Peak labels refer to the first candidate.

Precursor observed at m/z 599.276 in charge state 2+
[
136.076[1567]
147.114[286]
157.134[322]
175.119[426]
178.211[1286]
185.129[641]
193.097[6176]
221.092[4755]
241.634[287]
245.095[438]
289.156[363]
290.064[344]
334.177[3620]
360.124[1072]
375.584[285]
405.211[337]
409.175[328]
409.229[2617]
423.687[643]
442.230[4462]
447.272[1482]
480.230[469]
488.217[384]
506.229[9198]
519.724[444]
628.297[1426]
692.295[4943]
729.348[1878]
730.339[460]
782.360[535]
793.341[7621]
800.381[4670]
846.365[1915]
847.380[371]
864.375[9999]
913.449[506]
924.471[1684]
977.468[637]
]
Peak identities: [(147.11, "y1"), (409.18, "y3"), (506.23, "y4"), (692.30, "y6"), (793.34, "y7"), (864.38, "y8"), (977.47, "y9"), (221.09, "b2"), (334.18, "b3"), (405.21, "b4"), (442.23, "y4-CH4SO"), (488.22, "y4-H2O"), (628.30, "y6-CH4SO"), (800.38, "y8-CH4SO"), (846.37, "y8-H2O"), (423.69, "y8-H2O++"), (480.23, "y9-H2O++"), (193.10, "a2"), (157.13, "int(IA-CO)"), (185.13, "int(IA)"), (245.10, "int(PM(ox))"), (360.12, "int(PM(ox)D)"), (136.08, "Y immonium")]
Suggested sequence: GYIATGEPM(ox)DK [0.99]
Modified residues: oxidation on M9
Molecular formula: C51H80N12O19S
Explained intensity: 84%
Bonds covered: 7 of 10
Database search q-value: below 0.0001
Order not shown by the fragments: G1-Y2, G6-E7, M9-D10

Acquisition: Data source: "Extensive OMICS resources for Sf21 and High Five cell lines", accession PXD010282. Organisms in this study: Spodoptera frugiperda and Trichoplusia ni. Conditions of this sample: strain: High Five; material: cells; extract: tryptic peptides, high pH reversed-phase prefractionated; method: MaxQuant Andromeda peak list, HCD FTMS. The sample was digested using trypsin. Where isotope peaks gave a fragment's charge, it was converted to its singly charged m/z.